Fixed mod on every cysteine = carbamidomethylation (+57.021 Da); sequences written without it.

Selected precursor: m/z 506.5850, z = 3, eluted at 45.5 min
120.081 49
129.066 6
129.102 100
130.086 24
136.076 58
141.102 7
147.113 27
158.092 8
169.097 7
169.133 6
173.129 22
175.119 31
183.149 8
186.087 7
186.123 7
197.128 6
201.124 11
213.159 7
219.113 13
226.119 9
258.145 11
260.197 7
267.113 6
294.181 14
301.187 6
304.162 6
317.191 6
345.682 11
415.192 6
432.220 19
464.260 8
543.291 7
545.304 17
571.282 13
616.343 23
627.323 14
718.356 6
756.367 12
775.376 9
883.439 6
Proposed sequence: DKQDFKEYFAAR [0.90]
Monoisotopic mass: 1516.7310 Da; Precursor error: +1.4 ppm; Bond coverage: 5 of 11; Neutral mass: 1516.733 Da
Fragment ions: [(120.081, "Imm-F"), (136.076, "Imm-Y"), (158.092, "y1-NH3"), (175.119, "y1"), (226.119, "b2-H2O"), (317.191, "y3"), (464.260, "y4"), (627.323, "y5"), (756.367, "y6")]
Further peaks fit a co-eluting peptide: IGRDEFGQALQER, charge 3, m/z 506.93; its peaks: y2 304.162, y3 432.220, y4 545.304, b5 571.282, y5 616.343, b7 775.376

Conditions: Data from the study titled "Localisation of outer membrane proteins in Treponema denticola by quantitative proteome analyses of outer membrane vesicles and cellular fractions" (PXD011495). The biological source of the sample is Treponema denticola ATCC 35405. Sample details: strain: ATCC 35405. Digested with trypsin. MS/MS acquired on Q Exactive.